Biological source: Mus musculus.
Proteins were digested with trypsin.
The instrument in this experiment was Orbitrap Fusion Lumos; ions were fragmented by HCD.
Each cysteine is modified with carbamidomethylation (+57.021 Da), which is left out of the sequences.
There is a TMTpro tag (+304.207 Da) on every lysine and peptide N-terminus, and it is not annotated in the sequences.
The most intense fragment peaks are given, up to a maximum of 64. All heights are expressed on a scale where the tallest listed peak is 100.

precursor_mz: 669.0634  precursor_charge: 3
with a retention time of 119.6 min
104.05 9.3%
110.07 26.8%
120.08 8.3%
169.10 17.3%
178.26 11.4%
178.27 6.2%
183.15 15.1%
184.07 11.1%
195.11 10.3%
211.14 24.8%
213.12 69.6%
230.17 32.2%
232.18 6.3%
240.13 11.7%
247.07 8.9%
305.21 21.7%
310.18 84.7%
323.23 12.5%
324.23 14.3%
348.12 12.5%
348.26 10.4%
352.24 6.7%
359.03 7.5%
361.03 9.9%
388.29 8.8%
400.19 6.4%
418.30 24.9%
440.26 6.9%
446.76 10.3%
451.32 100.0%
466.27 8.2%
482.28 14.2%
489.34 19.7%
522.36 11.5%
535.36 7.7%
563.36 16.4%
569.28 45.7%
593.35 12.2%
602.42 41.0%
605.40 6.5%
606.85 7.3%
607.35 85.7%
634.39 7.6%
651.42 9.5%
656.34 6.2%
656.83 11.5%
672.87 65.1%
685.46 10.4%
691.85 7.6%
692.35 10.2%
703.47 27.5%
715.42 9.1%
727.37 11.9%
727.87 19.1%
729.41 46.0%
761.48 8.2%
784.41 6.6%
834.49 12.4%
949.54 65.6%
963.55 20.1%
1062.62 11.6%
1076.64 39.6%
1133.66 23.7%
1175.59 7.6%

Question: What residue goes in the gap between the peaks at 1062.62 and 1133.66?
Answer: gap=71.04; residue=alanine (A); residue mass=71.04

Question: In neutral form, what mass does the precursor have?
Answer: The expression (m/z − 1.00728) × 3 evaluates to 2004.168 Da.

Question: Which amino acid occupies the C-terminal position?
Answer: The residue is proline (P).

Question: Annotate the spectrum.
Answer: y2 213.12, y3 310.18, b1 418.30, b2 489.34, b3 602.42, b4 703.47, b6 949.54, b7 1062.62, b8 1133.66, y2-H2O 195.11, b4-H2O 685.46, internal PAA 240.13, internal PLL 324.23, internal TMD 348.12, internal PLLPAA 563.36, M immonium 104.05, whole tag 305.21

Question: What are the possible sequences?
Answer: IALTMDLAPLLPAAPPP
Probability correct: 99%

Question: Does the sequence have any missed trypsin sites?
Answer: No missed cleavages.

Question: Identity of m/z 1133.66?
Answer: The annotation at m/z 1133.66 is b8, which stands for the first 8 residues (IALTMDLA), charge 1+.

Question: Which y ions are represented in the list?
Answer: y2 and y3.

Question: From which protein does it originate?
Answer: UPF0598 protein C8orf82 homolog (Q8VE95), residues 202 to 218.